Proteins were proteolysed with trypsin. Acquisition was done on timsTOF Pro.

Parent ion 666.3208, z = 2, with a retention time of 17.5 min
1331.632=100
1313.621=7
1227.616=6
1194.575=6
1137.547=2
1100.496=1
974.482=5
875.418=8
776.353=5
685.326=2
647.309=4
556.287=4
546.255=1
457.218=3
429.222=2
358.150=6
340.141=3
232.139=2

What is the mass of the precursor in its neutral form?
1330.627 Da, from (m/z − 1.00728) × 2.

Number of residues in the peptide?
Peptide length = 12 residues.

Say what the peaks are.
{"232.139": "y2", "340.141": "b3-H2O", "358.150": "b3", "429.222": "a4", "457.218": "b4", "546.255": "y5", "556.287": "b5", "647.309": "y6", "685.326": "b6", "776.353": "y7", "875.418": "y8", "974.482": "y9", "1100.496": "b10", "1137.547": "y10", "1194.575": "y11", "1331.632": "precursor"}

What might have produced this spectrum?
HGYVVETAQDGR - secure

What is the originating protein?
Regulatory protein VirG (CCNA_01240, A0A0H3C6V8), residues 42 to 53.

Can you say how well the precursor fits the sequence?
Calculated m/z 666.3206 implies an error of +0.4 ppm.

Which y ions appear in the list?
y2, y5, y6, y7, y8, y9, y10 and y11.